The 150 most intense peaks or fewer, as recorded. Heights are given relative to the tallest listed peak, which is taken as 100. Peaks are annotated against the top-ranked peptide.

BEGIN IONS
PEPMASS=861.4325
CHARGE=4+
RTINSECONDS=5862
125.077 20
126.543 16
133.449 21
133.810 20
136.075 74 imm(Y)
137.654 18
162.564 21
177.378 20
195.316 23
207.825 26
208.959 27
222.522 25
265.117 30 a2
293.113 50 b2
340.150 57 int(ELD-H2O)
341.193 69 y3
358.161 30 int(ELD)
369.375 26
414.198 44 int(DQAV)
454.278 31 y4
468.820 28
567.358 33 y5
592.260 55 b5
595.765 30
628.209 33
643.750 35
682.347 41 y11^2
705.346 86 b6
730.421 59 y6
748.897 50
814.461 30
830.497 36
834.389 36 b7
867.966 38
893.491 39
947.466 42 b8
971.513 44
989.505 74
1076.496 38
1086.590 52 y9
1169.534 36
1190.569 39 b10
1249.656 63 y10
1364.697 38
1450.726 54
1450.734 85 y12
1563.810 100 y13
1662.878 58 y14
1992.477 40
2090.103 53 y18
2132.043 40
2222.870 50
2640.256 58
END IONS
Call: YEDALIELDQYLDQAVLSNYEQVYIIHGK
Chance of being right: 0.99
Precursor mass error: +0.8 ppm
Cleavages seen: 17 of 28
Measured neutral mass: 3441.701 Da
Residues the ladder does not order: Y1-E2, D3-L5, D9-Q10, L12-A15, E21-V23, H27-K29

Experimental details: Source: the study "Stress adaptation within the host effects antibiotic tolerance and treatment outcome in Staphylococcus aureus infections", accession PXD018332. This one is from Staphylococcus aureus. Sample conditions: extract: insoluble protein fraction, trypsin digest. The peptides result from digestion with trypsin. Instrument of acquisition: Q Exactive.